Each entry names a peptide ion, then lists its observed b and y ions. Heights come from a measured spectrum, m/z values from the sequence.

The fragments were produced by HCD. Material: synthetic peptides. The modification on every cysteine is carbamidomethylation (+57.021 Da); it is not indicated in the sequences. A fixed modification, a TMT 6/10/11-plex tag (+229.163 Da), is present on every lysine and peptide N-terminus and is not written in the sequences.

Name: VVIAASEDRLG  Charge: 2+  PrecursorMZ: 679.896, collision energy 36
<peaks>
> 1030.5527(39%) [y10]
> 1014.5669(12%) [b8]
> 931.4843(18%) [y9]
> 899.5400(9%) [b7]
> 818.4003(27%) [y8]
> 770.4974(11%) [b6]
> 747.3632(8%) [y7]
> 683.4653(23%) [b5]
> 676.3260(5%) [y6]
> 642.3797(4%) [b10++]
> 612.4282(23%) [b4]
> 585.8376(29%) [b9++]
> 541.3911(31%) [b3]
> 460.2514(30%) [y4]
> 428.3070(43%) [b2]
> 345.2245(56%) [y3]
> 329.2386(100%) [b1]
> 189.1234(5%) [y2]
</peaks>

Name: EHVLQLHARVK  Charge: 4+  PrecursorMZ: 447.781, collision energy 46
<peaks>
> 708.4242(4%) [b4]
> 597.3876(6%) [y8++]
> 595.3401(12%) [b3]
> 540.8456(8%) [y7++]
> 496.2717(97%) [b2]
> 476.8163(9%) [y6++]
> 475.3441(11%) [y2]
> 420.2743(8%) [y5++]
> 376.2757(27%) [y1]
> 359.2128(100%) [b1]
> 351.7448(6%) [y4++]
> 316.2263(2%) [y3++]
> 298.1737(2%) [b3++]
> 248.6395(14%) [b2++]
</peaks>

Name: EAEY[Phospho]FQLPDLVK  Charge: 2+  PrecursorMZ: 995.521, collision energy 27
<peaks>
> 1631.8284(9%) [y11]
> 1614.7654(19%) [b11]
> 1515.6970(6%) [b10]
> 1431.7487(5%) [y9]
> 1402.6129(29%) [b9]
> 1190.5332(65%) [b7]
> 1188.7190(10%) [y8]
> 1077.4492(25%) [b6]
> 1041.6505(12%) [y7]
> 949.3906(14%) [b5]
> 913.5920(22%) [y6]
> 802.3221(11%) [b4]
> 800.5079(100%) [y5]
> 588.4282(60%) [y3]
> 559.2925(17%) [b3]
> 475.3441(12%) [y2]
> 430.2499(20%) [b2]
> 376.2757(66%) [y1]
> 359.2128(26%) [b1]
</peaks>